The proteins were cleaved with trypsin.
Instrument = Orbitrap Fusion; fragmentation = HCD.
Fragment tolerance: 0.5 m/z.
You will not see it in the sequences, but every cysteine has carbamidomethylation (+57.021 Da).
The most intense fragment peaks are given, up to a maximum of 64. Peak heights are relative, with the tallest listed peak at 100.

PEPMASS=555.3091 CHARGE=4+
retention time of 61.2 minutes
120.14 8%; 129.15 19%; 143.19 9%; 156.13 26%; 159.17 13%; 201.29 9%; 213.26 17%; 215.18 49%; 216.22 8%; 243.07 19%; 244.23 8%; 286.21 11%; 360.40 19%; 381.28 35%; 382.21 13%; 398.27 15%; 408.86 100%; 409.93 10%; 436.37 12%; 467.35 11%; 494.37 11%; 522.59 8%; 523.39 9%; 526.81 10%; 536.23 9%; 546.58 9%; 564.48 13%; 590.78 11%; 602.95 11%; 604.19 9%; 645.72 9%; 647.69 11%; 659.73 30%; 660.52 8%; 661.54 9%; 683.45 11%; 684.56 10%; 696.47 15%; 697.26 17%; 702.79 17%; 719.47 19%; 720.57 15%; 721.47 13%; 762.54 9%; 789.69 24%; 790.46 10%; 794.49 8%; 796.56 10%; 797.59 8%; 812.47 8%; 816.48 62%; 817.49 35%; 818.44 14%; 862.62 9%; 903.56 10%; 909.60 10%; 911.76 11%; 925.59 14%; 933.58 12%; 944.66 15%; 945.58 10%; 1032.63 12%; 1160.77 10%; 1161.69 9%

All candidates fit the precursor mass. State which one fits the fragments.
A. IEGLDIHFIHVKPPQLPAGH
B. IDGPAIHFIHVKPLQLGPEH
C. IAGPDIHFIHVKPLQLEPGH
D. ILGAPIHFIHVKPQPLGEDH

A: IEGLDIHFIHVKPPQLPAGH.

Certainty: firm
What each peak is: 120.14 imm. F; 156.13 y1; 213.26 y2; 215.18 a2; 360.40 y7^2; 381.28 y4; 408.86 y8^2; 494.37 y5; 522.59 y10^2; 647.69 y12^2; 702.79 y19^3; 719.47 y7; 789.69 y14^2; 816.48 y8; 817.49 y8 M+1; 903.56 y16^2; 925.59 b8; 944.66 y9; 945.58 y9 M+1